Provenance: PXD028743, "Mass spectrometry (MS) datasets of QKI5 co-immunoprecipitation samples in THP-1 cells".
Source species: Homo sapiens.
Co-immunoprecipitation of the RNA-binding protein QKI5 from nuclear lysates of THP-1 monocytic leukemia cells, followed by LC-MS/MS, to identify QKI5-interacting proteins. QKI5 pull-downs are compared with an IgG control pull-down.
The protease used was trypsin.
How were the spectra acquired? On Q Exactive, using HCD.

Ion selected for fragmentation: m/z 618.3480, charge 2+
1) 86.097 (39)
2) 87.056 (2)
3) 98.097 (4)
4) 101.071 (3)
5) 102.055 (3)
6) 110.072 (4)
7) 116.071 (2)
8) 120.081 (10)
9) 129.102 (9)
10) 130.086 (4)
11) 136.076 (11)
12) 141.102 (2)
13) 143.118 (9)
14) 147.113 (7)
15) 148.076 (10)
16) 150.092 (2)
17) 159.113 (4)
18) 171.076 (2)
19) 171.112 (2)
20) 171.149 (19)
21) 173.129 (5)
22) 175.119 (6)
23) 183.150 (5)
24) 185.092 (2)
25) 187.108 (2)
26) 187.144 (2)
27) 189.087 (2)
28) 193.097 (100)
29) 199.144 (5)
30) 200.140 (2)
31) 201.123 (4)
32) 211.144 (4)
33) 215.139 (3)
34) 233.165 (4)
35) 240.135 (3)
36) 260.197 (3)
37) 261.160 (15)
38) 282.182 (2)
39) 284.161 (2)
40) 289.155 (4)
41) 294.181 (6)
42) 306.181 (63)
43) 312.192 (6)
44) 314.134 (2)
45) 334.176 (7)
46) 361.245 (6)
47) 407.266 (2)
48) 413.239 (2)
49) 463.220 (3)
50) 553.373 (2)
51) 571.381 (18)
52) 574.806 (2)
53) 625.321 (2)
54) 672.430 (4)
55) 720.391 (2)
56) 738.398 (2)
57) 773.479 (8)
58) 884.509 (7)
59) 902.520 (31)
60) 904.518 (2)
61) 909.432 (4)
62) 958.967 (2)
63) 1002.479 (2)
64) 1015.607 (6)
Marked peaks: 86.10 [Imm-L/I]; 102.06 [Imm-E]; 129.10 [y1-H2O]; 130.09 [y1-NH3]; 136.08 [Imm-Y]; 147.11 [y1]; 183.15 [int. PL-CO]; 187.14 [int. LT-CO]; 193.10 [a1]; 211.14 [int. PL]; 215.14 [int. LT]; 260.20 [y2]; 294.18 [int. TPL-H2O]; 306.18 [a2]; 312.19 [int. TPL]; 334.18 [b2]; 361.25 [y3]; 413.24 [int. TTPL]; 463.22 [b3]; 553.37 [y5-H2O]; 571.38 [y5]; 672.43 [y6]; 773.48 [y7]; 884.51 [y8-H2O]; 902.52 [y8]; 1015.61 [y9]
Best match: (cam)-YIETTPLTIK
Certainty: fairly confident
Elemental formula: C57H94N12O18 | Precursor mass error: +0.4 ppm | Matched intensity: 70% | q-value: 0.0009 | Protein match: Zinc finger protein 638 (ZNF638, Q14966) | Precursor neutral mass: 1234.681 Da